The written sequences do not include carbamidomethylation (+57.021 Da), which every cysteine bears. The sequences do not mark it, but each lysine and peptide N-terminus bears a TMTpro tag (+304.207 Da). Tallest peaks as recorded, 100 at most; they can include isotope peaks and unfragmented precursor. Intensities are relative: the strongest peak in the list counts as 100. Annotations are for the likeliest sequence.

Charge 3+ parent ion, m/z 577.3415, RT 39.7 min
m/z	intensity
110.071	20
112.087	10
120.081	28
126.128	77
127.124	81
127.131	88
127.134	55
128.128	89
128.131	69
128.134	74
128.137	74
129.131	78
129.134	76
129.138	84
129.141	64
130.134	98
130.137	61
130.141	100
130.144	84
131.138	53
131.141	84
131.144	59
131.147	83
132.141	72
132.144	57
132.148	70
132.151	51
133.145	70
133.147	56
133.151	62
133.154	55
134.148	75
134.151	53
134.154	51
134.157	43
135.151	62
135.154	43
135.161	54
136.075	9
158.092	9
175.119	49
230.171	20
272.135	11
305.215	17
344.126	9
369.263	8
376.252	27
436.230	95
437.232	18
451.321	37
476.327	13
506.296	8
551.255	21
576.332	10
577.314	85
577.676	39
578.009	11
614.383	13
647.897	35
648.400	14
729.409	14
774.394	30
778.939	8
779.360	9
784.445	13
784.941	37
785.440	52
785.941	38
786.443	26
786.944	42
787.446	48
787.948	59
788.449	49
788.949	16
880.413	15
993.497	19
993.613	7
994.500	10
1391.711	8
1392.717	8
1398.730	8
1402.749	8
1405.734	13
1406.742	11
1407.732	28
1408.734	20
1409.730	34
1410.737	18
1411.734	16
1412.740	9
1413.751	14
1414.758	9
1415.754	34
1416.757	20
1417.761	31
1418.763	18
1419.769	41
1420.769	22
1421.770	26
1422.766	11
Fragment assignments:
imm. R-NH3	112.09
imm. F	120.08
tag reporter	126.13
tag reporter	127.12
tag reporter	127.13
tag reporter	127.13
tag reporter	128.13
tag reporter	128.13
tag reporter	128.13
tag reporter	128.14
tag reporter	129.13
tag reporter	129.13
tag reporter	129.14
tag reporter	129.14
tag reporter	130.13
tag reporter	130.14
tag reporter	130.14
tag reporter	130.14
tag reporter	131.14
tag reporter	131.14
tag reporter	131.14
tag reporter	131.15
tag reporter	132.14
tag reporter	132.14
tag reporter	132.15
tag reporter	132.15
tag reporter	133.15
tag reporter	133.15
tag reporter	133.15
tag reporter	133.15
tag reporter	134.15
tag reporter	134.15
tag reporter	134.15
tag reporter	134.16
tag reporter	135.15
tag reporter	135.15
tag reporter	135.16
y1-NH3	158.09
y1	175.12
y2-NH3	272.14
tag ion	305.22
b1 2+	369.26
y3	436.23
y3 M+1	437.23
b3 2+	476.33
y4	551.26
b6 2+	647.90
b6 2+ M+1	648.40
y6	779.36
y7	880.41
y8	993.50
y8 M+1	994.50
Candidate peptides: {"KLTVEDFNR": "confident, 99%"}
Mass error: +0.4 ppm | Matched intensity: 71% | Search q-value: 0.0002 | Source protein: TAF6-like RNA polymerase II p300/CBP-associated factor-associated factor 65 kDa subunit 6L (TAF6L, Q9Y6J9) | Location: 62-70 | Measured neutral mass: 1729.003 Da

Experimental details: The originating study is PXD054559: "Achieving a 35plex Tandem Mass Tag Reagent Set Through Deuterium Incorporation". The sample was sourced from Homo sapiens. The sample: material: cells. The peptides result from digestion with trypsin. Frag. method: HCD.